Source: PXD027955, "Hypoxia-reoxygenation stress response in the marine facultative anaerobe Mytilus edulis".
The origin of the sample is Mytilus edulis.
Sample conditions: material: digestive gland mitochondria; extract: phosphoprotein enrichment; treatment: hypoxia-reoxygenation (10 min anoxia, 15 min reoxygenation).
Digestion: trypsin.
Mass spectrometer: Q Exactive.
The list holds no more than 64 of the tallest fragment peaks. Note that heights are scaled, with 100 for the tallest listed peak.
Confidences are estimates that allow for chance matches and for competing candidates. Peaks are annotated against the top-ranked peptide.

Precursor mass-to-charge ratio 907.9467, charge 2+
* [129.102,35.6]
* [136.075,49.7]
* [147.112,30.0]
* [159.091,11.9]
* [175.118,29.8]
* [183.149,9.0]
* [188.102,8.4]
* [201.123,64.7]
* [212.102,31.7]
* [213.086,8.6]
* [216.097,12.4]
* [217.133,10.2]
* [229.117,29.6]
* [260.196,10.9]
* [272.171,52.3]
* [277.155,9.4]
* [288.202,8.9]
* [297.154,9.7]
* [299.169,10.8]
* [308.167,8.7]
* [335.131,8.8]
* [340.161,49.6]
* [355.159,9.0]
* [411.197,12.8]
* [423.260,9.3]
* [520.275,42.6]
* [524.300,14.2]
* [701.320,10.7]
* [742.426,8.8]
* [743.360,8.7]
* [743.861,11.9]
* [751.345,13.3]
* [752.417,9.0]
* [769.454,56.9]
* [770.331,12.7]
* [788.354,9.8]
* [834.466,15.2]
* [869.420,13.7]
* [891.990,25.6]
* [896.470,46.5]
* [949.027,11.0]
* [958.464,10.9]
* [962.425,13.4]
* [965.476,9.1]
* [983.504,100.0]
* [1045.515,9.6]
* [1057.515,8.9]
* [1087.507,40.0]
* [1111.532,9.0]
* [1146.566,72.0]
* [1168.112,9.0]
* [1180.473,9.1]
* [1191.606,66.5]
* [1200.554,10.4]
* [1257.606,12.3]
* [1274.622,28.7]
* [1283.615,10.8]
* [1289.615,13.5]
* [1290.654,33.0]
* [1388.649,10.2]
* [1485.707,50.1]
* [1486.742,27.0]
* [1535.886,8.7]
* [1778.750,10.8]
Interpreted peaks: 147.112 y1 | 260.196 y2 | 423.260 y3 | 524.300 y4 | 752.417 y6 | 896.470 y8 | 983.504 y9 | 1146.566 y10 | 1274.622 y11 | 1388.649 y12 | 1485.707 y13 | 743.360 y13²⁺ | 229.117 b2 | 129.102 y1-H2O | 965.476 y9-H2O | 1257.606 y11-NH3 | 201.123 a2 | 340.161 internal PNQ | 136.075 Y immonium | 743.861 y13²⁺ 13C
Sequences that fit:
1) DLTPNQYSGSLDTYIK (confident, 99%)
PTMs: none; Chemical formula: C80H123N19O29; Error: +3.0 ppm; Backbone bonds with an ion: 12 of 15; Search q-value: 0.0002; Protein: SYT12 (MEDL_39556, A0A8S3SYC7); Protein's organism: Mytilus edulis; Precursor neutral mass: 1813.879 Da; Stretches of unproven order: D1-L2, G9-S10, L11-D12